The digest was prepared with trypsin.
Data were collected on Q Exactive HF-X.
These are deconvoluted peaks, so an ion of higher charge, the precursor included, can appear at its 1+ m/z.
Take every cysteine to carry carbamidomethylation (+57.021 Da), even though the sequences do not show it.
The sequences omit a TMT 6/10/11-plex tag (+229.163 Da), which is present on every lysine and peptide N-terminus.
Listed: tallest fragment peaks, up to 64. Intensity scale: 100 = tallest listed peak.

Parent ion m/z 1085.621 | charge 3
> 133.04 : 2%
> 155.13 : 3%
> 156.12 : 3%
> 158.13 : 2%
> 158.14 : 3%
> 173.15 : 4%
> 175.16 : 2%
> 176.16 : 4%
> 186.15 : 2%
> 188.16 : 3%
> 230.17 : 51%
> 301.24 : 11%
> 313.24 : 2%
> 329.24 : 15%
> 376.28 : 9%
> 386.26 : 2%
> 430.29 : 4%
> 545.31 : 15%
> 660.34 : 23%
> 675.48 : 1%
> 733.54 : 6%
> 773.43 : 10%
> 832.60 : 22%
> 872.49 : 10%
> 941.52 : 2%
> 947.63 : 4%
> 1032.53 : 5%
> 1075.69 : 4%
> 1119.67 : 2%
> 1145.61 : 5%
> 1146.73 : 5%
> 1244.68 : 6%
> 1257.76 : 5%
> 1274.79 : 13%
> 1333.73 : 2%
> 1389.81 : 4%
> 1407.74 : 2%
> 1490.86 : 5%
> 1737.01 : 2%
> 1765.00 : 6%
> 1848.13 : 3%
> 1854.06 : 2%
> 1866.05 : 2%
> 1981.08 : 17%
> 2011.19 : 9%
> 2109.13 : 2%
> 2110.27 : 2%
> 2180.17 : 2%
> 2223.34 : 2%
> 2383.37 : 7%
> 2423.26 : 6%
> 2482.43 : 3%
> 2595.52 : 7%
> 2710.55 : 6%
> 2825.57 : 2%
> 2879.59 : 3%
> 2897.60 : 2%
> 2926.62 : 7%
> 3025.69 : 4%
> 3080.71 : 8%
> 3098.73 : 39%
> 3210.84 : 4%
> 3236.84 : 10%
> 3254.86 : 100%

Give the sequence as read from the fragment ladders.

The neutral mass of the precursor (m/z 1085.621, 3+) is 3253.841 Da.

y ladder (C-terminus first), start = water + proton (19.018):
y1 376.28: +357.26 = K(+229.16)
y2 733.54: +357.26 = K(+229.16)
y3 832.60: +99.06 = V
y4 947.63: +115.03 = D
y5 1075.69: +128.06 = Q
y6 1146.73: +71.04 = A
y7 1274.79: +128.06 = Q
y8 1389.81: +115.02 = D
y9 1490.86: +101.05 = T
y10 1848.13: +357.27 = K(+229.16)
y11 2011.19: +163.06 = Y
y12 2110.27: +99.08 = V
y13 2223.34: +113.07 = L/I
y14 2383.37: +160.03 = C(+57.02)
y15 2482.43: +99.06 = V
y16 2595.52: +113.09 = L/I
y17 2710.55: +115.03 = D
y18 2825.57: +115.02 = D
y19 2926.62: +101.05 = T
Intact peptide (MH+) less the final y ion: 328.23 = V with the terminal +229.16

b series from the N-terminal end, starting value H+ (1.007):
b1 329.24: +328.23 = V with the terminal +229.16
b2 430.29: +101.05 = T
b3 545.31: +115.02 = D
b4 660.34: +115.03 = D
b5 773.43: +113.09 = L/I
b6 872.49: +99.06 = V
b7 1032.53: +160.04 = C(+57.02)
b8 1145.61: +113.08 = L/I
b9 1244.68: +99.07 = V
b10 1407.74: +163.06 = Y
b11 1765.00: +357.26 = K(+229.16)
b12 1866.05: +101.05 = T
b13 1981.08: +115.03 = D
b14 2109.13: +128.05 = Q
b15 2180.17: +71.04 = A
b17 2423.26: +243.09 = possibly D + Q, or E + N, or G + W
b19 2879.59: +456.33 = possibly K(+229.16) + V
MH+ - H2O - last b ion: 357.25 = K(+229.16)

This spectrum was matched to VTDDLVCLVYKTDQAQDVKK, which has a computed mass of 3253.840 Da. The masses do not tell L from I, so that choice is not read from the ladders.

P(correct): 0.99
Annotated peaks:
imm. C(cam) 133.04
tag ion 230.17
a1+ 301.24
b1+ 329.24
y1+ 376.28
b2+ 430.29
b3+ 545.31
b4+ 660.34
y2+ 733.54
b5+ 773.43
y3+ 832.60
b6+ 872.49
y4+ 947.63
b7+ 1032.53
y5+ 1075.69
b8+ 1145.61
y6+ 1146.73
b9+ 1244.68
y7-NH3+ 1257.76
y7+ 1274.79
y8+ 1389.81
b10+ 1407.74
y9+ 1490.86
a11+ 1737.01
b11+ 1765.00
y10+ 1848.13
b12+ 1866.05
b13+ 1981.08
y11+ 2011.19
b14+ 2109.13
y12+ 2110.27
b15+ 2180.17
y13+ 2223.34
y14+ 2383.37
b17+ 2423.26
y15+ 2482.43
y16+ 2595.52
y17+ 2710.55
y18+ 2825.57
b19+ 2879.59
y19+ 2926.62
parent+ 3254.86